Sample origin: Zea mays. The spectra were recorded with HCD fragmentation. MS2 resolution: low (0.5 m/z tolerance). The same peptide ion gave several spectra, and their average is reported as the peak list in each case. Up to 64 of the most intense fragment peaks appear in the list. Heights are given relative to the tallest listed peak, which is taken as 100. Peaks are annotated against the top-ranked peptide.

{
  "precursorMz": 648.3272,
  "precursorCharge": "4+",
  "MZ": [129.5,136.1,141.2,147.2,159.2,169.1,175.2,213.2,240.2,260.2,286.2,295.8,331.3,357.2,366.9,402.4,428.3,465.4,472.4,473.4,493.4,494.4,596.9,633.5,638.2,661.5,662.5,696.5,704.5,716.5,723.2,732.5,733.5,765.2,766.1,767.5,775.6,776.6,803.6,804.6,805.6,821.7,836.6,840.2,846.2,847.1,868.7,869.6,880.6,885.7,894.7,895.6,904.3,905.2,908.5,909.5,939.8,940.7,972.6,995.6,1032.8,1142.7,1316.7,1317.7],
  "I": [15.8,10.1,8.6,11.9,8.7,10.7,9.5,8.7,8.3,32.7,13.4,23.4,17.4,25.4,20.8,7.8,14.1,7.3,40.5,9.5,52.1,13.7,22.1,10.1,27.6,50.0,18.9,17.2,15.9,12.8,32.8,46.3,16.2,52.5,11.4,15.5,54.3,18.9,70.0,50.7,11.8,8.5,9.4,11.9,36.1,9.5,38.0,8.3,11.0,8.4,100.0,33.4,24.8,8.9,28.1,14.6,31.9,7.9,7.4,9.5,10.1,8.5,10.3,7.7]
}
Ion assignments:
m/z 894.7: y16^2+
m/z 803.6: b9
m/z 493.4: b5
m/z 661.5: b7
m/z 732.5: b8
m/z 472.4: y4
m/z 846.2: y15^2+
m/z 260.2: y2
m/z 357.2: y3-H2O
m/z 295.8: b6^2+
m/z 596.9: y16^3+
m/z 366.9: b8^2+
m/z 662.5: b7 iso1
m/z 331.3: b7^2+
m/z 696.5: y6
m/z 733.5: b8 iso1
m/z 704.5: a8
m/z 767.5: y7
m/z 494.4: b5 iso1
m/z 147.2: y1
m/z 880.6: y8
m/z 633.5: a7
m/z 473.4: y4 iso1
m/z 995.6: y9
m/z 1142.7: y10
m/z 885.7: y16-H2O^2+
m/z 402.4: b9^2+
m/z 465.4: a5
ID: RPAPAPAAAPPGC[+57.0215]SFFDLASHPDLK
How sure: 0.99
Modified residues: carbamidomethylation on C13
Chemical formula: C117H176N32O33S
Monoisotopic mass: 2589.2798 Da
Matched intensity: 52%
Order not fixed by the main ion series: R1-A5, P11-F15, S20-H21, P22-D23